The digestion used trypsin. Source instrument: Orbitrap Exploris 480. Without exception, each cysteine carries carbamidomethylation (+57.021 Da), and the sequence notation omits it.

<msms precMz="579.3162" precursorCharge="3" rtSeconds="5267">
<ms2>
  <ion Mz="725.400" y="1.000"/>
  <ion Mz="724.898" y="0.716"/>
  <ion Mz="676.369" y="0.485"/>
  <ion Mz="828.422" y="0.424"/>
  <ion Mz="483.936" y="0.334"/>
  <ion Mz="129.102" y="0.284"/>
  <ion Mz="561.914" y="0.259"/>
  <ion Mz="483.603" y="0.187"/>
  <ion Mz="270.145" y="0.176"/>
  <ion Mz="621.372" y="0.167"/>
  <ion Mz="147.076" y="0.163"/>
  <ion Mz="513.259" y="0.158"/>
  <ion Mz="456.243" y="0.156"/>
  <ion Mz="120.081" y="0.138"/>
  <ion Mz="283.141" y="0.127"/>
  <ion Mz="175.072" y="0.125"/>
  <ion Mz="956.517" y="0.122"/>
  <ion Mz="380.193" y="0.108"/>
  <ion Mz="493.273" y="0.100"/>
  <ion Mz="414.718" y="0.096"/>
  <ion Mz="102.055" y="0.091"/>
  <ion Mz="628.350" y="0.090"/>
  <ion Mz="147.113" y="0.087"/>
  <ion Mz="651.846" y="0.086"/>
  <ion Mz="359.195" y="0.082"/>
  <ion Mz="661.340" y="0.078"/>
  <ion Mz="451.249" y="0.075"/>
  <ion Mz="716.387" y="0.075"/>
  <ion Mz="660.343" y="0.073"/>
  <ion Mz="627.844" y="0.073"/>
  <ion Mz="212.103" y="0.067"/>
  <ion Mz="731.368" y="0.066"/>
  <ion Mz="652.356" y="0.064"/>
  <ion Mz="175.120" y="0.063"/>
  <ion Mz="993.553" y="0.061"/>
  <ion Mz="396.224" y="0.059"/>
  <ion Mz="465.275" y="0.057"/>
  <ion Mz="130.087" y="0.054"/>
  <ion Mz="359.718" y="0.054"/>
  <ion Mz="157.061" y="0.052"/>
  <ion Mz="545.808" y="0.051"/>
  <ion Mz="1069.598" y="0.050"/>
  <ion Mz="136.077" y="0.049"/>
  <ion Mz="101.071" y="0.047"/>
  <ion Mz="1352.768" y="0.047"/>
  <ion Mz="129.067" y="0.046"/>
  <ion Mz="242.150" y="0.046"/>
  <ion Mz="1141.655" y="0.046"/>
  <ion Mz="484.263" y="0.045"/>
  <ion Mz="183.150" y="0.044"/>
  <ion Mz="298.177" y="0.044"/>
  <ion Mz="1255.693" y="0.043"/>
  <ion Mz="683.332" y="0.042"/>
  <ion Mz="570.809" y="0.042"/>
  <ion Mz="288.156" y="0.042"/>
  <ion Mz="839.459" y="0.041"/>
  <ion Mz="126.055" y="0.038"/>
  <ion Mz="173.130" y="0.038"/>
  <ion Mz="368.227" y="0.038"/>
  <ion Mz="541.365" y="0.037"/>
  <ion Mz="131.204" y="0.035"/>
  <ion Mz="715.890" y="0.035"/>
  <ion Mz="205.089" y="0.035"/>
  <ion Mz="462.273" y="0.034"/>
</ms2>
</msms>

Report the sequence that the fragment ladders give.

The neutral mass is 1734.927 Da for the 3+ precursor at m/z 579.3162.

In the y series, reading runs from the C-terminus and begins at water plus a proton (19.018):
y1 147.113: +128.095 = K
y3 359.195: +212.082 = a gap consistent with D + P
y4 456.243: +97.048 = P
y5 513.259: +57.016 = G
y6 660.343: +147.084 = F
y7 731.368: +71.025 = A
y8 828.422: +97.054 = P
y9 956.517: +128.095 = K
y10 1069.598: +113.081 = L/I
Between the last y ion and the whole peptide (MH+): 666.34 = an open gap

b ladder from the N-terminus, baseline proton = 1.007:
b2 175.072: +174.065 = perhaps S + S
b3 288.156: +113.084 = L/I

Given the precursor mass, the b ion at 288.156 and the y ion at 1069.598 break bonds that are 379.19 apart: an open gap

Putting the steps together: {174.065}L{379.19}LKPAFGP{212.082}K. This is not a full sequence. Read L as L or I.

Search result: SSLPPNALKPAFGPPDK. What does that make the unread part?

- SS: calculated 174.064, observed 174.065
- PPNA: calculated 379.186, observed 379.19
- PD: calculated 212.080, observed 212.082
Calculated mass 1734.930 Da; observed 1734.927 Da.

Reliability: very high, 99%
Fragment ions:
y1: 147.113
y3: 359.195
y4: 456.243
y5: 513.259
y6: 660.343
y7: 731.368
y8: 828.422
y8++: 414.718
y9: 956.517
y10: 1069.598
y12++: 627.844
y13++: 676.369
y14++: 724.898
y14+++: 483.603
b2: 175.072
b3: 288.156
y1-H2O: 129.102
y1-NH3: 130.087
y14-H2O++: 715.890
y14-NH3++: 716.387
b2-H2O: 157.061
b3-H2O: 270.145
a2: 147.076
internal PN: 212.103
internal PNA: 283.141
internal SLP: 298.177
internal PPNA: 380.193
internal PNAL: 396.224
internal PPNAL: 493.273
internal PPNALK: 621.372
F immonium: 120.081
y12++ 13C: 628.350
y14++ 13C: 725.400